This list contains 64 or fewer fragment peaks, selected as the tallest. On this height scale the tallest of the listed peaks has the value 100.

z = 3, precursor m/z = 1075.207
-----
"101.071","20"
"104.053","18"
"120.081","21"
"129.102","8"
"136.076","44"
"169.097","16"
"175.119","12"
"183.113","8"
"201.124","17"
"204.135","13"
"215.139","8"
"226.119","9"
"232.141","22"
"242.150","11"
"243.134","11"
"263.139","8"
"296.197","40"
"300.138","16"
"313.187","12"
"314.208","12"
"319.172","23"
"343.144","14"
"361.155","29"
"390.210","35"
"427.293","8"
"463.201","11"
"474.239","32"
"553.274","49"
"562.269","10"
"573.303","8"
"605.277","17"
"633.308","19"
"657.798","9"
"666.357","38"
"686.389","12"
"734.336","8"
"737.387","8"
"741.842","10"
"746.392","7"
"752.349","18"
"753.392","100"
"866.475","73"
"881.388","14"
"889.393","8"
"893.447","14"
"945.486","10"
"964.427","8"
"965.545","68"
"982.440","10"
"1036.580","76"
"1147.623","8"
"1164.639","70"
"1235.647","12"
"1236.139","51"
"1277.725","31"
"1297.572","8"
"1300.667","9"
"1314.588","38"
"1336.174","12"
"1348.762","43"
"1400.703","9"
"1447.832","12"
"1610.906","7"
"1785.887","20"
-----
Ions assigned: 753.392: y7, 1036.580: y10, 866.475: y8, 1164.639: y11, 965.545: y9, 553.274: y5, 136.076: Y immonium, 1348.762: y13, 296.197: LSL-H2O internal, 1314.588: b11, 666.357: y6, 390.210: y4, 474.239: b4, 1277.725: y12, 361.155: b3, 319.172: y3, 232.141: y2, 120.081: F immonium, 101.071: Q immonium, 633.308: PAMYVA internal, 104.053: M immonium, 752.349: b6, 605.277: b5, 201.124: LS internal, 300.138: PAM internal, 169.097: AP internal, 881.388: b7, 343.144: b3-H2O, 175.119: y1, 314.208: LSL internal, 313.187: AIQ internal, 1447.832: y14, 463.201: PAMY internal, 242.150: QI internal, 982.440: b8, 562.269: PAMYV internal, 1297.572: b11-NH3, 183.113: LS-H2O internal, 1147.623: y11-NH3, 964.427: b8-H2O, 263.139: YV internal, 734.336: b6-H2O, 1610.906: y15
Peptide matches:
* MTQIMFETFNAPAMYVAIQAVLSLYASGR, almost certain, 99%
Modified residues: none; Theoretical neutral mass: 3222.5916 Da; Explained intensity: 82%; Backbone bonds with an ion: 22 of 28; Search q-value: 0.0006; Neutral mass: 3222.599 Da

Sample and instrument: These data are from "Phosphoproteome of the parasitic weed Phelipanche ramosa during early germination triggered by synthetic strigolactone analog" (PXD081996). The sample: organism: Phelipanche ramosa; material: seeds. The proteins had been digested by trypsin. Mass spectrometer Orbitrap Exploris 240, fragmentation HCD.